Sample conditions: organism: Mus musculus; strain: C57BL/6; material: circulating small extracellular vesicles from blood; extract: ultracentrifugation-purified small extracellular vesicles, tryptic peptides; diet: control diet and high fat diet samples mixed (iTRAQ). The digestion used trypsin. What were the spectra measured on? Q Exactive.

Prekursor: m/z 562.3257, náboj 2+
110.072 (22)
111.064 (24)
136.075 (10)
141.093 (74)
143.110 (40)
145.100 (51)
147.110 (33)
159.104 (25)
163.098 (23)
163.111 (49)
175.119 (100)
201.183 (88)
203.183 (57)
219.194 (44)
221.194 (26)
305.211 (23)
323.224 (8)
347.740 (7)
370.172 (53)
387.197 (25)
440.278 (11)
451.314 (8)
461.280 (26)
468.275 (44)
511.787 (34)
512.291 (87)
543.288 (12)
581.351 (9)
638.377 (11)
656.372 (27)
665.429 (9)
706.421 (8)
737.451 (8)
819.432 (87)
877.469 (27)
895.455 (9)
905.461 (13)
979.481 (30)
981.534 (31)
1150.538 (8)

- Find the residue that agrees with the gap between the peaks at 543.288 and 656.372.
  Observed 113.084, residue mass 113.084, matched to leucine or isoleucine (L/I).

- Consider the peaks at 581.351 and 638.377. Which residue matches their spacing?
  The gap comes to 57.026. The residue that fits is glycine (G), residue mass 57.021.

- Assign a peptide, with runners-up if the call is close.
  [iTRAQ8plex]-YIGVPDR
Assignment confidence: 0.98

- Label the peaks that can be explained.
  175.12 (y(1) +R), 387.20 (y(3) +PD), 543.29 (y(5) +GV), 656.37 (y(6) +I), 468.28 (b(1) +[iTRAQ8plex]-Y), 581.35 (b(2) +I), 638.38 (b(3) +G), 737.45 (b(4) +V), 370.17 (y(3)-NH3), 440.28 (a(1)), 136.08 (Y immonium), 305.21 (intact tag)

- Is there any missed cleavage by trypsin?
  There are none.

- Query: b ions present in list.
  b1, b2, b3 and b4.